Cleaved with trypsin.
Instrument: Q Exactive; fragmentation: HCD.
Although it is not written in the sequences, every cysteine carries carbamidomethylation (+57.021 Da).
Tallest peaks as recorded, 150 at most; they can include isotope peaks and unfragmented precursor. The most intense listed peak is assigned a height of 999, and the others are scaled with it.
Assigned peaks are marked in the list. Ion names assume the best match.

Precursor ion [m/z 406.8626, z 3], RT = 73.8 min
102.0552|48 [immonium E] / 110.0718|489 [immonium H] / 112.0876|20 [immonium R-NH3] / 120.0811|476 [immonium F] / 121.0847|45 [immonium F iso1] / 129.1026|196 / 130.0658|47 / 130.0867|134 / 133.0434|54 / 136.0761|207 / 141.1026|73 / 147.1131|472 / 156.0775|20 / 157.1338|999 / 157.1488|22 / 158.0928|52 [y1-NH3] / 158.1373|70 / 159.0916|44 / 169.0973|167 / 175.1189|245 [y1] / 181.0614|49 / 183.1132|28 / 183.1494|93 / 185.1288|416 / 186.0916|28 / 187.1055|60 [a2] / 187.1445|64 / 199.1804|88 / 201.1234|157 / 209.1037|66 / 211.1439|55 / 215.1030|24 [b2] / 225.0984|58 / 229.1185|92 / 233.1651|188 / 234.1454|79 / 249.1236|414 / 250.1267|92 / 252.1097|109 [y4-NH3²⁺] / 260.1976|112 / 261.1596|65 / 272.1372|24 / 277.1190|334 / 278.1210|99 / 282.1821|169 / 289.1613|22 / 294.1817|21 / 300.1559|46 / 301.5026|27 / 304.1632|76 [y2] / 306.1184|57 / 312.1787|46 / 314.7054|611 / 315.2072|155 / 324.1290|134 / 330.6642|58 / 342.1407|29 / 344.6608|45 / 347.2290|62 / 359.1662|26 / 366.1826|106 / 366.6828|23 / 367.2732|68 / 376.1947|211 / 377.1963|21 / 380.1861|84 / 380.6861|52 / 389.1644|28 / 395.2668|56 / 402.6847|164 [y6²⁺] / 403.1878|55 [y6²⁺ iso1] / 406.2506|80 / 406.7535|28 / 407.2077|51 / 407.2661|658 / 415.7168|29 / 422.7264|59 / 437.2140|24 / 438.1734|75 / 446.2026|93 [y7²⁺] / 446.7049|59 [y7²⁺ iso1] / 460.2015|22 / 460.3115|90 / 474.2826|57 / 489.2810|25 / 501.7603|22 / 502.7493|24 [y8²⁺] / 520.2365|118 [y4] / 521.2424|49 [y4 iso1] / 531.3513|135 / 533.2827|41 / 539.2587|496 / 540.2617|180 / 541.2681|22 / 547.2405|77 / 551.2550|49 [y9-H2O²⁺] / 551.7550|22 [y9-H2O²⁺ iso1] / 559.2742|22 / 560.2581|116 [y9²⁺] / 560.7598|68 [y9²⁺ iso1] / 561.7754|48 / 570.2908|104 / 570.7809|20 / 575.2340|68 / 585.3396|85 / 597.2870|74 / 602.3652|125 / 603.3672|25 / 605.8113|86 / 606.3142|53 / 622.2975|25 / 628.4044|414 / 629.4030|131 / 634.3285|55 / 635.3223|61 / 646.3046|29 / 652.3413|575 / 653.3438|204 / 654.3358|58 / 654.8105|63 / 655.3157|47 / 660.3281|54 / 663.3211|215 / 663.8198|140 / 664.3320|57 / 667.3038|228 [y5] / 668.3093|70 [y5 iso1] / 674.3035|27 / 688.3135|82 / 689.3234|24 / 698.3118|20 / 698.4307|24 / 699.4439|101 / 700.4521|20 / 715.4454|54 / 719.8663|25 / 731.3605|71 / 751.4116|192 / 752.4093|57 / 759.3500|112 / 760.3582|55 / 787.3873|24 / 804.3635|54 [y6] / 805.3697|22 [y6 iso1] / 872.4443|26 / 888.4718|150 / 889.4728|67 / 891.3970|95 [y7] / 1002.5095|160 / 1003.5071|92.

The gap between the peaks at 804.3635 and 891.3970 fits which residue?
Between the peaks lies a gap of 87.0335, matching serine (S), for which the residue mass is 87.0320.

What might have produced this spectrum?
VDLSHFSEER (secure, 99%)

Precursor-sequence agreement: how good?
Calculated m/z 406.8632 implies an error of -1.4 ppm.

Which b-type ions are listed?
b2.

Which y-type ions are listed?
y1, y2, y4, y5, y6, y7, y8 and y9.